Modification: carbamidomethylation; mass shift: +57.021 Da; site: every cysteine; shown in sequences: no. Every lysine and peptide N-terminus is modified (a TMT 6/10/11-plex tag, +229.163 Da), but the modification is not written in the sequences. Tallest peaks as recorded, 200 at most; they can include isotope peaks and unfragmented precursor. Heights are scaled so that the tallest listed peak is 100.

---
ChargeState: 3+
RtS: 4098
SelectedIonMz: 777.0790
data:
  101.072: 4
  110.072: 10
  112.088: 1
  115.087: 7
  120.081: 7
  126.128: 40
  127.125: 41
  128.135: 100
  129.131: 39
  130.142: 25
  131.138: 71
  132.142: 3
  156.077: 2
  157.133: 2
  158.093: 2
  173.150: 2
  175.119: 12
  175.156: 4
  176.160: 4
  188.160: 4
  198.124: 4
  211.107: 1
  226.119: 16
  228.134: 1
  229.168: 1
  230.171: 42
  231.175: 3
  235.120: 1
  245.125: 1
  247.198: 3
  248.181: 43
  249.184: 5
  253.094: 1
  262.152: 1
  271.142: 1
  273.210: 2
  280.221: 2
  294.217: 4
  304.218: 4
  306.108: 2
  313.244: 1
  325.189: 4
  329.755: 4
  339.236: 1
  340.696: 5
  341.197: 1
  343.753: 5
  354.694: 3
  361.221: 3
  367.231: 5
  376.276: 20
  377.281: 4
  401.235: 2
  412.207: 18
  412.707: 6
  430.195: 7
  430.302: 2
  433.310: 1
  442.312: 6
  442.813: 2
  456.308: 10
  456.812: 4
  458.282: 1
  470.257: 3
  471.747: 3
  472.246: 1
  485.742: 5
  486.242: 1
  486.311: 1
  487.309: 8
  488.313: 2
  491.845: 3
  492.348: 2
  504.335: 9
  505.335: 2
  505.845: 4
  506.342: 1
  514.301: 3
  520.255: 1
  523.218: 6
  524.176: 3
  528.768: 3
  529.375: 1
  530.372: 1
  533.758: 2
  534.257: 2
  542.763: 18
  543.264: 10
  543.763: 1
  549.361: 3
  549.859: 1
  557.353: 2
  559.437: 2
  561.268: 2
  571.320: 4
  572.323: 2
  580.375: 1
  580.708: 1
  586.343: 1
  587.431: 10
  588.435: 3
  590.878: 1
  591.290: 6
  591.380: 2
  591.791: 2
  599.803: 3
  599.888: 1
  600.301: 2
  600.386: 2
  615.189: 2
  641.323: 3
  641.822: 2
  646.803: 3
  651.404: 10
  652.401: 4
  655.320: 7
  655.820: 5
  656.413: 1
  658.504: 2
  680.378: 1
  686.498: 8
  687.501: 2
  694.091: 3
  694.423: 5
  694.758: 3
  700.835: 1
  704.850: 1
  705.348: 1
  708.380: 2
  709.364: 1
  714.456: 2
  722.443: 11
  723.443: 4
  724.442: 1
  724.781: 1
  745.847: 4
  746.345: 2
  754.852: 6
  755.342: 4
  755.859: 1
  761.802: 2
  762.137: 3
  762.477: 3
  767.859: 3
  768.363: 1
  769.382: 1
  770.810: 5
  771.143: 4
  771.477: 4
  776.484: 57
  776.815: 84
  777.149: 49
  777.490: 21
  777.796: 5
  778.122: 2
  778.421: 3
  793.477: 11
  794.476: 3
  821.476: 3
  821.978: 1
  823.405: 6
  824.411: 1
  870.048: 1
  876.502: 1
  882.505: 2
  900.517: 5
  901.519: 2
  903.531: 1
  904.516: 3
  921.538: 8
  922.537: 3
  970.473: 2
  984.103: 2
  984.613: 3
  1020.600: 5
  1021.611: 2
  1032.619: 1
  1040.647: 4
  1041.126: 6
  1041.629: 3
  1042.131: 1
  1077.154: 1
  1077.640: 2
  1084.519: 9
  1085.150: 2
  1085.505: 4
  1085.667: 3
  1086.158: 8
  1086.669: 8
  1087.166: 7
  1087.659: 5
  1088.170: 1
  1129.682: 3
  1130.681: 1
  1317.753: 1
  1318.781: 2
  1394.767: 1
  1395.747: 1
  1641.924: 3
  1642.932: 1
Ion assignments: Imm-Q = 101.072, Imm-H = 110.072, Imm-F = 120.081, reporter = 126.128, reporter = 127.125, reporter = 128.135, reporter = 129.131, reporter = 130.142, reporter = 131.138, reporter M+1 = 132.142, cleaved tag = 230.171, cleaved tag M+1 = 231.175, int. QAA = 271.142, int. PQV = 325.189, a1 = 339.236, b4^2 = 354.694, b1 = 367.231, y1 = 376.276, y1 M+1 = 377.281, b5^2 = 412.207, b5^2 M+1 = 412.707, b6^2 = 485.742, b6^2 M+1 = 486.242, y2-NH3 = 487.309, y2-NH3 M+1 = 488.313, y2 = 504.335, y2 M+1 = 505.335, y2 M+2 = 506.342, b2 = 514.301, b7-H2O^2 = 533.758, b7-H2O^2 M+1 = 534.257, b7^2 = 542.763, b7^2 M+1 = 543.264, b7^2 M+2 = 543.763, b3 = 571.320, b3 M+1 = 572.323, b8^2 = 591.290, b8^2 M+1 = 591.791, b9-NH3^2 = 646.803, y3 = 651.404, b9^2 = 655.320, b9^2 M+1 = 655.820, b10^2 = 704.850, b10^2 M+1 = 705.348, b4 = 708.380, y4 = 722.443, y4 M+1 = 723.443, y4 M+2 = 724.442, y5 = 793.477, y5 M+1 = 794.476, b5 = 823.405, b5 M+1 = 824.411, y6-NH3 = 904.516, y6 = 921.538, y6 M+1 = 922.537, b6 = 970.473, y7 = 1020.600, y7 M+1 = 1021.611, b7 = 1084.519
Sequence: HFGHDFNPQVQAAFQK
Estimated probability: 0.99
Modified residues: only the fixed ones | Monoisotopic mass: 2328.2169 Da | Precursor error: -0.8 ppm | Explained intensity: 49% | Cleavages seen: 15 of 15 | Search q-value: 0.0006 | Stretches of unproven order: none

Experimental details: The sample was obtained from Felis catus. The study looks for serum protein biomarkers of feline primary cardiomyopathy with congestive heart failure. Serum from cats with cardiomyopathy and congestive heart failure, cats with asymptomatic cardiomyopathy and healthy cats was compared by TMT-based quantitative proteomics. Each run is a TMT sixplex pool of five samples plus a pooled internal standard. The proteins underwent trypsin digestion. MS/MS acquired on Q Exactive.